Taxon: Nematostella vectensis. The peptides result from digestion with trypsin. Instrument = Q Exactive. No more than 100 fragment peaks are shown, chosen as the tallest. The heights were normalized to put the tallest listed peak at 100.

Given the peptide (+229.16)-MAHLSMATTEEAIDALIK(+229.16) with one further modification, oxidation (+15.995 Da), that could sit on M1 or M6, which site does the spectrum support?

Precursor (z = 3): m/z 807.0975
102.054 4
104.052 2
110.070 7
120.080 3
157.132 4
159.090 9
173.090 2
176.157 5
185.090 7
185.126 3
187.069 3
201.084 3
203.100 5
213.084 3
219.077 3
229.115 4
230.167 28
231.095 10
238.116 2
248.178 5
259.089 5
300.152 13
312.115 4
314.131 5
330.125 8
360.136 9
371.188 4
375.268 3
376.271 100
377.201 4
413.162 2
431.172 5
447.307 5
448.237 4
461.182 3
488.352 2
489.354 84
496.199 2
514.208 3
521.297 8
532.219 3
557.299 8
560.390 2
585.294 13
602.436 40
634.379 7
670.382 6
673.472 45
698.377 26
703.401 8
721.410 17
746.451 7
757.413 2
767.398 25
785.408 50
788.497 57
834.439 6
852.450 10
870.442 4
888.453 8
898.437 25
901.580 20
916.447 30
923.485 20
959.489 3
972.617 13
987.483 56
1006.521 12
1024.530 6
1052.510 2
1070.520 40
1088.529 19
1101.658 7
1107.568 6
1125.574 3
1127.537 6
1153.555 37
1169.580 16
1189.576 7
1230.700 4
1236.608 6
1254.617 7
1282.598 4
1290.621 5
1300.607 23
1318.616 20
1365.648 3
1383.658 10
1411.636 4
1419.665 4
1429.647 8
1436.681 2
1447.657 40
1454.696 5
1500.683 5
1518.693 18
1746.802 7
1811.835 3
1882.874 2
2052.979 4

The peptide is (+229.16)-M(+15.99)AHLSMATTEEAIDALIK(+229.16), with the modification on M1. There is a fit between b3 at 585.294, b4 at 698.377 and b5 at 785.408 and M1, and none between b3 at 585.294, b4 at 698.377 and b5 at 785.408 and M6.

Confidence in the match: 0.99
Interpreted peaks: 102.054 = imm E; 104.052 = imm M; 110.070 = imm H; 157.132 = internal AI-CO; 173.090 = internal AT; 185.090 = internal TT-H2O; 185.126 = internal AI; 187.069 = internal DA; 201.084 = internal EA; 203.100 = internal TT; 213.084 = internal TE-H2O; 219.077 = internal SM; 229.115 = internal ID; 230.167 = intact tag; 231.095 = internal TE; 259.089 = internal EE; 300.152 = internal AID; 312.115 = internal EEA-H2O; 330.125 = internal EEA; 360.136 = internal TEE; 371.188 = internal AIDA; 376.271 = y1; 377.201 = b1; 431.172 = internal TEEA; 448.237 = b2; 461.182 = internal TTEE; 489.354 = y2; 521.297 = b3-CH4SO; 557.299 = a3; 585.294 = b3; 602.436 = y3; 634.379 = b4-CH4SO; 670.382 = a4; 673.472 = y4; 698.377 = b4; 721.410 = b5-CH4SO; 757.413 = a5; 767.398 = b5-H2O; 785.408 = b5; 788.497 = y5; 852.450 = y14-H2O++; 888.453 = a6; 898.437 = b6-H2O; 901.580 = y6; 916.447 = b6; 923.485 = b7-CH4SO; 959.489 = a7; 972.617 = y7; 987.483 = b7; 1024.530 = b8-CH4SO; 1070.520 = b8-H2O; 1088.529 = b8; 1101.658 = y8; 1125.574 = b9-CH4SO; 1189.576 = b9; 1230.700 = y9; 1254.617 = b10-CH4SO; 1290.621 = a10; 1300.607 = b10-H2O; 1318.616 = b10; 1383.658 = b11-CH4SO; 1419.665 = a11; 1429.647 = b11-H2O; 1447.657 = b11; 1454.696 = b12-CH4SO; 1500.683 = b12-H2O; 1518.693 = b12; 1746.802 = b14